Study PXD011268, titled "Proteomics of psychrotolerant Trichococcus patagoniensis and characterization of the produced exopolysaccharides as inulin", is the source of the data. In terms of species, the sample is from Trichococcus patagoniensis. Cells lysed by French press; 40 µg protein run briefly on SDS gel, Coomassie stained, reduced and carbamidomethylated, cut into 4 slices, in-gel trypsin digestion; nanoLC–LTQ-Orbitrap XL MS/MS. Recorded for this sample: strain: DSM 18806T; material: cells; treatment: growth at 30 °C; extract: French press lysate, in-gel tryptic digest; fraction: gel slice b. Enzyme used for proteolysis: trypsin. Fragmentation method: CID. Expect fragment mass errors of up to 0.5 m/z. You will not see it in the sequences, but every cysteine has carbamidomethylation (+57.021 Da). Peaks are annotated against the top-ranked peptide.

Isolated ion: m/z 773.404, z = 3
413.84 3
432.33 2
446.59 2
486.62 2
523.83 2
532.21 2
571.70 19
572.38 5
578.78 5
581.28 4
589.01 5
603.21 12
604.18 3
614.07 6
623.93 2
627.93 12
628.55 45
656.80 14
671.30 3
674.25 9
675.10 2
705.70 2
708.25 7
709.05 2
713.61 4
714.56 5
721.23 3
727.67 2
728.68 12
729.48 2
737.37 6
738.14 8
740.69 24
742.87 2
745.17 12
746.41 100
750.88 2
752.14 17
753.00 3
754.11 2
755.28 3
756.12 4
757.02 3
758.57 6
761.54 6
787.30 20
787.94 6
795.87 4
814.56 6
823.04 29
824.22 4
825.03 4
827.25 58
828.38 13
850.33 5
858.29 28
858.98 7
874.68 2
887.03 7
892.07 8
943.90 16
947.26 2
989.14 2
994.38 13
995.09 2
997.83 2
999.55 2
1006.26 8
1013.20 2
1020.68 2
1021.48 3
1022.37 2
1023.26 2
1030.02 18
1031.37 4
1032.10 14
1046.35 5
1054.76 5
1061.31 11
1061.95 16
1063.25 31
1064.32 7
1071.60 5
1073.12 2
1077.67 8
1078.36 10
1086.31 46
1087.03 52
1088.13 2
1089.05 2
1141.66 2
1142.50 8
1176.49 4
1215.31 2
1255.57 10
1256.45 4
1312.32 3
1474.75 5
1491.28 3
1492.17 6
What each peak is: y15^2 = 746.41, b7 = 827.25, b21^2 = 1087.03, b11^2 = 628.55, y11 = 1063.25, b15^2 = 823.04, b16^2 = 858.29, b10^2 = 571.70, b20^2 = 1030.02, b18^2 = 943.90, b12^2 = 656.80, y20^2 = 1032.10, b7 M+1 = 828.38, b19^2 = 994.38, y8 = 745.17, y6 = 603.21, b11 = 1255.57, y7 = 674.25, y9 = 892.07, b10 = 1142.50, y10 = 1006.26, y11 M+1 = 1064.32, y16^2 = 795.87, b5 = 581.28, b11 M+1 = 1256.45, y12 = 1176.49, y6 M+1 = 604.18, y7 M+1 = 675.10, y11^2 = 532.21
Suggested sequence: RVPPMFVPM[+15.9949]AIGNM[+15.9949]AAGNTAIK
Confidence: 0.99
Next best: none found
Mods: oxidation on M9 and oxidation on M14
Monoisotopic mass: 2317.1745 Da
Matched intensity: 58%
Protein: 3-oxoacyl-[acyl-carrier-protein] synthase 2 (C8U37_10974, A0A2T5IKG9)
Residues: 127-148
Precursor neutral mass: 2317.190 Da